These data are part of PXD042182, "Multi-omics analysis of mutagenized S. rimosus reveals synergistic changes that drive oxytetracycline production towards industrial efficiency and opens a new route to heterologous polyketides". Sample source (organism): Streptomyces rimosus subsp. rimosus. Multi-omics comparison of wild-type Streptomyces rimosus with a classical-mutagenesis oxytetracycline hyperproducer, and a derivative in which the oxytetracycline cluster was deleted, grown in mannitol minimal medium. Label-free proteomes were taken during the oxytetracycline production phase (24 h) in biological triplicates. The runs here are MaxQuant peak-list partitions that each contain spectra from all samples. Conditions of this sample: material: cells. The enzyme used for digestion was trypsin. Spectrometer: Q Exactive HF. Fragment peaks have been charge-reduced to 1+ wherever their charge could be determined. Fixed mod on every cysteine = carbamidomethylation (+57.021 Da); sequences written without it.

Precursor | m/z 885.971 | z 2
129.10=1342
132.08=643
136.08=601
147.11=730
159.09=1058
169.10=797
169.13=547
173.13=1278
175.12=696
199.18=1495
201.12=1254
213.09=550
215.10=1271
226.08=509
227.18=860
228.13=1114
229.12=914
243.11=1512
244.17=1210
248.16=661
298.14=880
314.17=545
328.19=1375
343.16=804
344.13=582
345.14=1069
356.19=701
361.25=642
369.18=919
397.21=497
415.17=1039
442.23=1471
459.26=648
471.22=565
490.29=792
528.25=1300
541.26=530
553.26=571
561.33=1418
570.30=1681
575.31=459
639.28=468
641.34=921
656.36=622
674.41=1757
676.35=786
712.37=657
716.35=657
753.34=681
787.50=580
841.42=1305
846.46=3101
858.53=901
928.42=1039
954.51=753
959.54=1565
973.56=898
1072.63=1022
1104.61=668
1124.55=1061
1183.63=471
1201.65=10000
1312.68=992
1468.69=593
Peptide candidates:
1. VDLNQPMDAILAELTK | near certain
Chemical formula: C77H131N19O26S
Intensity explained: 50%
Protein match: Fumarate hydratase class I (fumB, A0ABY3Z0A9)
Observed mass: 1769.927 Da
Residues the ladder does not order: V1-D2
Assignments: 1201.65 -> y11; 674.41 -> y6; 570.30 -> b5; 442.23 -> b4; 561.33 -> y5; 328.19 -> b3; 129.10 -> y1-H2O; 528.25 -> int(PMDAI); 215.10 -> b2; 415.17 -> int(PMDA); 1312.68 -> y12-NH3; 641.34 -> int(PMDAIL); 858.53 -> y8; 973.56 -> y9; 343.16 -> int(DLN); 490.29 -> y4; 147.11 -> y1; 356.19 -> int(LNQ); 1104.61 -> y10; 248.16 -> y2; 361.25 -> y3; 656.36 -> y12-H2O 2+; 344.13 -> int(PMD); 787.50 -> y7; 553.26 -> b5-NH3; 314.17 -> int(LAE); 1183.63 -> y11-H2O